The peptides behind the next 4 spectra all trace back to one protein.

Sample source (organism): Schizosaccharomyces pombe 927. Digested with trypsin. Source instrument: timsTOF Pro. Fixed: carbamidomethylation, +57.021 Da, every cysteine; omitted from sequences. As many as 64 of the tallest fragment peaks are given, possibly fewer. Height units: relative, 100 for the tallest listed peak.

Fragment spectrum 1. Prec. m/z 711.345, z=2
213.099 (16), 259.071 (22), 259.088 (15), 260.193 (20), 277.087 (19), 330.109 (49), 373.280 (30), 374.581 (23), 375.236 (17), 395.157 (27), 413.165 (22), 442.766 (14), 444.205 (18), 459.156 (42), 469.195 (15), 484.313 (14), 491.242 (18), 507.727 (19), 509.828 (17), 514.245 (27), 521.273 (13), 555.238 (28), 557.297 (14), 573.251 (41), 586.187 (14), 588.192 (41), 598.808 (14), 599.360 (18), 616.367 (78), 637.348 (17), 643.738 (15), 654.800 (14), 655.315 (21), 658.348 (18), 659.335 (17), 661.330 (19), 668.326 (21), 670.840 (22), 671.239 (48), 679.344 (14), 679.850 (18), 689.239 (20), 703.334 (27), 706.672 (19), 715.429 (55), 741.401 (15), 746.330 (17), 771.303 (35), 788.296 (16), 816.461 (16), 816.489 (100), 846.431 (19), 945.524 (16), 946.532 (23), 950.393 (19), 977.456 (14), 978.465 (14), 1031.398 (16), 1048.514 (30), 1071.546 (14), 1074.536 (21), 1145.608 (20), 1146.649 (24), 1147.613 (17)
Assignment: EM[Oxidation]AEETVNELIK
How sure: firm, 99%
Close rivals: n/a
Matched peaks:
ion	m/z
y2	260.193
y3	373.280
y5	616.367
y6	715.429
y7	816.489
y8	945.524
y10	1145.608
b2	277.087
y4-H2O	484.313
b2-H2O	259.071
b3-H2O	330.109
b4-CH4SO	413.165
b4-H2O	459.156
b5-H2O	588.192
b6-H2O	689.239
b9-H2O	1031.398
parent-CH4SO 2+	679.344
int(ETVN)	444.205
parent-CH4SO 2+ M+1	679.850

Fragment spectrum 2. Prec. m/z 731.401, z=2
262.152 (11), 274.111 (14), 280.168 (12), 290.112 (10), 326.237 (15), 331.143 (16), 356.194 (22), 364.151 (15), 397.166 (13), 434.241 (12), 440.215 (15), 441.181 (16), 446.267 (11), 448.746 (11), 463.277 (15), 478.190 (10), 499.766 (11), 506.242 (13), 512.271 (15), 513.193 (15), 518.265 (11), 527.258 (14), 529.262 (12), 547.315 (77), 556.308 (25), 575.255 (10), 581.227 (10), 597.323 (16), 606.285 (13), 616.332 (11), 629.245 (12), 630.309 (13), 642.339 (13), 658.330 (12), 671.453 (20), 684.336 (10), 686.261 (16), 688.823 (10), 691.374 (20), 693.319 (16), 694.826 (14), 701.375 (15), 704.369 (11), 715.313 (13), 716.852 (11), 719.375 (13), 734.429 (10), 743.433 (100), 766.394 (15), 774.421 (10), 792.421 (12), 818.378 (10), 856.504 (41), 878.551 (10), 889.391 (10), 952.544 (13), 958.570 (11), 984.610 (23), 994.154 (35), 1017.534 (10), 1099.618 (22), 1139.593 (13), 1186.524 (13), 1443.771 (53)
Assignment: TDFNKLPVTLADK
How sure: firm, 99%
Close rivals: n/a
Matched peaks:
ion	m/z
y4	446.267
y5	547.315
y7	743.433
y8	856.504
y9	984.610
b3	364.151
b4	478.190
b5	606.285
b6	719.375
b6-H2O	701.375
b9-H2O 2+	499.766
b10-H2O 2+	556.308
a6	691.374
int(PVTLAD)	597.323

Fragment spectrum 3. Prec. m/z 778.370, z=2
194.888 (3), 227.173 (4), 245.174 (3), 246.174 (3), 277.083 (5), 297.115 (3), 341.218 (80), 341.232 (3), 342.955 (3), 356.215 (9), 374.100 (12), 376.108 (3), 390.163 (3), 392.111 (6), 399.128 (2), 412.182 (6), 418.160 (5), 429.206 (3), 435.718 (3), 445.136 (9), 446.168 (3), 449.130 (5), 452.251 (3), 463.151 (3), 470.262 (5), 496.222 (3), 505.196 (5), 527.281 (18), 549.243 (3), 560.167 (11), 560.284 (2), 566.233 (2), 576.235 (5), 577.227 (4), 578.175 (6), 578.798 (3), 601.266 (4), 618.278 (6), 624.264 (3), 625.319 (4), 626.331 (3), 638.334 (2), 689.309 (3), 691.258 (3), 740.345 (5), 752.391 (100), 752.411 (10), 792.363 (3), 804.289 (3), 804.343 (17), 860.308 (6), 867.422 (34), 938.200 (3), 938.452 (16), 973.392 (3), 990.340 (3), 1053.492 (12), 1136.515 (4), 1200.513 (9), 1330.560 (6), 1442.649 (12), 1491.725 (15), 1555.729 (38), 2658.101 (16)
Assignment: ILEM[Oxidation]DADPQGEPPK
How sure: firm, 99%
Close rivals: n/a
Matched peaks:
ion	m/z
y3	341.218
y4	470.262
y5	527.281
y7	752.391
y8	867.422
y9	938.452
y10	1053.492
y11	1200.513
y13	1442.649
b2	227.173
b3	356.215
b5	618.278
b6	689.309
b7	804.343
y4-H2O	452.251
y11-CH4SO	1136.515
b6-CH4SO	625.319
b7-CH4SO	740.345
parent	1555.729
int(EM[Oxidation])	277.083
int(EM[Oxidation]D-H2O)	374.100
int(EM[Oxidation]D)	392.111
int(ADPQ)	412.182
int(M[Oxidation]DAD)	449.130
int(EM[Oxidation]DA)	463.151
int(LEM[Oxidation]D)	505.196

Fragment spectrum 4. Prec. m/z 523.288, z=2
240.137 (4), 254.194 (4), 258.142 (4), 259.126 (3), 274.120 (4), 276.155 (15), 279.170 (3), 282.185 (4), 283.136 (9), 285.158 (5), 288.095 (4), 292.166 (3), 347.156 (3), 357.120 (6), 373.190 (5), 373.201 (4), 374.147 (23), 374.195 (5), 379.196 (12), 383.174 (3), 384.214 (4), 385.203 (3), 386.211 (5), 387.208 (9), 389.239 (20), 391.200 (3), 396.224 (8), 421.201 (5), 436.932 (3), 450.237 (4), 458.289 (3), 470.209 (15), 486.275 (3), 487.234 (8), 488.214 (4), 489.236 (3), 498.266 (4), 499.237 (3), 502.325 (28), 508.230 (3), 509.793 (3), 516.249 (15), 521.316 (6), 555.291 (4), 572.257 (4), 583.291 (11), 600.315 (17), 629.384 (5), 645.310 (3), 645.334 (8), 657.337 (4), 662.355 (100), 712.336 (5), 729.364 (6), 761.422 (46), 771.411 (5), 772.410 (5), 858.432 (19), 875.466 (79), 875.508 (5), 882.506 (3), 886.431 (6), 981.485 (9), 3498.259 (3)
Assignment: GLNVCLLEK
How sure: firm, 99%
Close rivals: n/a
Matched peaks:
ion	m/z
y2	276.155
y3	389.239
y4	502.325
y5	662.355
y6	761.422
y7	875.466
b3	285.158
b6	657.337
y2-H2O	258.142
y2-NH3	259.126
y5-NH3	645.334
y7-NH3	858.432
int(CL)	274.120
int(VCL)	373.190
int(NVC)	374.147
int(CLL)	387.208
int(VCLL)	486.275
int(LNVC)	487.234
int(CLLE)	516.249

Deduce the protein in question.
Glycerol-3-phosphate dehydrogenase, mitochondrial (gut2, O14400).

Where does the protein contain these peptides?
GLNVCLLEK (90-98), ILEMDADPQGEPPK (290-303), EMAEETVNELIK (452-463), TDFNKLPVTLADK (527-539).

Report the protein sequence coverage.
They cover 7% of the protein, 48 of its 649 residues.